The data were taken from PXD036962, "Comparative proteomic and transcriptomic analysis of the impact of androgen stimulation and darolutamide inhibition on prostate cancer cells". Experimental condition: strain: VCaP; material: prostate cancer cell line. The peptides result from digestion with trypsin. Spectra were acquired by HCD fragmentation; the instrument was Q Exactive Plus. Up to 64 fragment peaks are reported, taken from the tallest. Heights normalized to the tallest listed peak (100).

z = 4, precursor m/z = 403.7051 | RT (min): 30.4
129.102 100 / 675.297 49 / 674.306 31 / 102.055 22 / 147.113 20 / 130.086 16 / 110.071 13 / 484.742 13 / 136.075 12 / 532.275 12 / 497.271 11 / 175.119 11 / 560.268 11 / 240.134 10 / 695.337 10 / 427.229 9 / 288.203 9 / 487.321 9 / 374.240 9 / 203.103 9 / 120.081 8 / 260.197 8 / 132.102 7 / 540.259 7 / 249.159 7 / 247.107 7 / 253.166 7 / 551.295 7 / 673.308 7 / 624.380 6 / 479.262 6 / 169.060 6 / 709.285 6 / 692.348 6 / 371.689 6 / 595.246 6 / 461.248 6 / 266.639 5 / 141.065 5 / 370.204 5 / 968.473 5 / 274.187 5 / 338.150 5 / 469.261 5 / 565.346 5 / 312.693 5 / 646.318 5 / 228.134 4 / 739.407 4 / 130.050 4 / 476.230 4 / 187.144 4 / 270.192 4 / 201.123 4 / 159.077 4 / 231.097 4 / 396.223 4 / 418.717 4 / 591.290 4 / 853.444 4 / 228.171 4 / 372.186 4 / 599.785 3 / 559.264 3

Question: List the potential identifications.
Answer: EGVKTEN[Deamidated]NDHINLK
Est. probability: 95%

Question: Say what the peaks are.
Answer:
- y1, 147.113
- y2, 260.197
- y3, 374.240
- y4, 487.321
- y5, 624.380
- y5²⁺, 312.693
- y6, 739.407
- y6²⁺, 370.204
- y7, 853.444
- y7²⁺, 427.229
- y8, 968.473
- y8²⁺, 484.742
- y10²⁺, 599.785
- y1-H2O, 129.102
- y1-NH3, 130.086
- y7-NH3²⁺, 418.717
- y8-NH3²⁺, 476.230
- y9-H2O²⁺, 540.259
- b2-H2O, 169.060
- b4-H2O, 396.223
- b5-H2O, 497.271
- a1, 102.055
- a2, 159.077
- imm(H), 110.071

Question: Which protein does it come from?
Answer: Small ubiquitin-related modifier 2 (SUMO2, P61956), residues 8 to 21.

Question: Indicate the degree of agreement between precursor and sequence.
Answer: The deviation from the calculated m/z of 403.7048 is +0.8 ppm.

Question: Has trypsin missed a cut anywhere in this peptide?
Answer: The count is 1, after K4.